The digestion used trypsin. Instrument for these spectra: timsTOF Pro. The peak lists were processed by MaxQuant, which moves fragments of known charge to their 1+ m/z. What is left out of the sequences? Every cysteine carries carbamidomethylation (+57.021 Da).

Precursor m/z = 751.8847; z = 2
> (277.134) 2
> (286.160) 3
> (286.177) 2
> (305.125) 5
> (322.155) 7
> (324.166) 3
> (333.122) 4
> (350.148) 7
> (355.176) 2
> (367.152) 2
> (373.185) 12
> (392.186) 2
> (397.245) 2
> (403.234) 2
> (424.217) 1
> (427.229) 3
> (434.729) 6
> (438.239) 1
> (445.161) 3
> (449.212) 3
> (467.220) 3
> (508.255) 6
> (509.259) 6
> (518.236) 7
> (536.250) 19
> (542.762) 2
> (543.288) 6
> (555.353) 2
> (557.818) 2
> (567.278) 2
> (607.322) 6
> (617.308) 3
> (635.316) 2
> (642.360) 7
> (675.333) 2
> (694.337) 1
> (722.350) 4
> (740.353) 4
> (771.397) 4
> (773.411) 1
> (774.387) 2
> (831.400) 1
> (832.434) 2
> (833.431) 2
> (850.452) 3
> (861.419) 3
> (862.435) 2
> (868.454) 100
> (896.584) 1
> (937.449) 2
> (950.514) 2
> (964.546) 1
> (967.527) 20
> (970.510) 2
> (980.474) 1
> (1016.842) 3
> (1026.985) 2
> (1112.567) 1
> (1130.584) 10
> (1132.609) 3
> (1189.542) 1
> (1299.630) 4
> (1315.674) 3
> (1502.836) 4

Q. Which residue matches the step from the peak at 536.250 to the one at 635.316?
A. Gap of 99.066 observed, consistent with residue mass 99.068 for valine (V).

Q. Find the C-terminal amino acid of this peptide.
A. K, that is, lysine.

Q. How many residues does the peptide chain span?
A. 13 amino acid residues.

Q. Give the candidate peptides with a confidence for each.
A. SVWYVPEVTGTHK, 0.99

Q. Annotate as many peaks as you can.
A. 322.155 -> int(WY-CO) | 350.148 -> int(WY) | 355.176 -> b3-H2O | 373.185 -> b3 | 434.729 -> y8 2+ | 508.255 -> a4 | 518.236 -> b4-H2O | 536.250 -> b4 | 543.288 -> y5 | 607.322 -> a5 | 617.308 -> b5-H2O | 635.316 -> b5 | 642.360 -> y6 | 771.397 -> y7 | 850.452 -> y8-H2O | 861.419 -> b7 | 868.454 -> y8 | 967.527 -> y9 | 1112.567 -> y10-H2O | 1130.584 -> y10 | 1299.630 -> y11-NH3